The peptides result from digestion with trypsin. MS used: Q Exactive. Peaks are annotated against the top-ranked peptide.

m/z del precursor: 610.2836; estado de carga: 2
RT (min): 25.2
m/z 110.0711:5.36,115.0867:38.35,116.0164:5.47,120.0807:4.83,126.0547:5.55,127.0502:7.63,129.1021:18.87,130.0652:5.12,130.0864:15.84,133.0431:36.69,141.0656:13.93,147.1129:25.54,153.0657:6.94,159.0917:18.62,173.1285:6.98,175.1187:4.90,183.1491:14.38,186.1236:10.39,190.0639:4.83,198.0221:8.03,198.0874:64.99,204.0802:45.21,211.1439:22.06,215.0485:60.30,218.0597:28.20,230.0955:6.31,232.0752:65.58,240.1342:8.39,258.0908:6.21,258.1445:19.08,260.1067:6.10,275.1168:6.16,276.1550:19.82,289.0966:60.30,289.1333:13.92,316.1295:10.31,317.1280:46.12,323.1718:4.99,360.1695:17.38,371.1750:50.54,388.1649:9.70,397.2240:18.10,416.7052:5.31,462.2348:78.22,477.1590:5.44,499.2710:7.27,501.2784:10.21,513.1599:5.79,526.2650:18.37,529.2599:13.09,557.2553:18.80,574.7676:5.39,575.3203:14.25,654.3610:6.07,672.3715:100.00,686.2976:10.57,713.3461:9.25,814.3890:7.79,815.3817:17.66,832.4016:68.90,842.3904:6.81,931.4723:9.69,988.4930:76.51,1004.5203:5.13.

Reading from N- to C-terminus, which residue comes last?
Lysine, symbol K.

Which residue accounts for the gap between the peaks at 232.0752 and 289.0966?
The gap is 57.0214, which matches glycine (G), residue mass 57.0215.

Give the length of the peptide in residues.
10 amino acid residues.

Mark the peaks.
129.1021 -> y1-H2O | 130.0864 -> y1-NH3 | 133.0431 -> immonium C(cam) | 147.1129 -> y1 | 159.0917 -> immonium W | 183.1491 -> int(PL-CO) | 190.0639 -> int(C(cam)G-CO) | 204.0802 -> a2 | 211.1439 -> int(PL) | 218.0597 -> int(C(cam)G) | 230.0955 -> int(C(cam)P-CO) | 232.0752 -> b2 | 258.0908 -> int(C(cam)P) | 258.1445 -> y2-H2O | 260.1067 -> int(VC(cam)) | 276.1550 -> y2 | 289.0966 -> b3 | 316.1295 -> int(WE) | 317.1280 -> int(C(cam)GV) | 360.1695 -> a4 | 371.1750 -> int(C(cam)PL) | 388.1649 -> b4 | 397.2240 -> int(PLW) | 416.7052 -> y6 2+ | 462.2348 -> y3 | 477.1590 -> int(C(cam)GVC(cam)) | 526.2650 -> int(PLWE) | 557.2553 -> int(C(cam)PLW) | 574.7676 -> y9 2+ | 575.3203 -> y4 | 654.3610 -> y5-H2O | 672.3715 -> y5 | 814.3890 -> y6-H2O | 815.3817 -> y6-NH3 | 832.4016 -> y6 | 931.4723 -> y7 | 988.4930 -> y8

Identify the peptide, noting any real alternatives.
AC(cam)GVC(cam)PLWEK
Assignment confidence: very strong
Also possible: -

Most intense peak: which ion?
What appears at m/z 672.3715 is y5, namely the last 5 residues (PLWEK), charge 1+.

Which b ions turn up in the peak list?
b2, b3 and b4.

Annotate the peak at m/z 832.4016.
The annotation at m/z 832.4016 is y6, which stands for the last 6 residues (CPLWEK), charge 1+.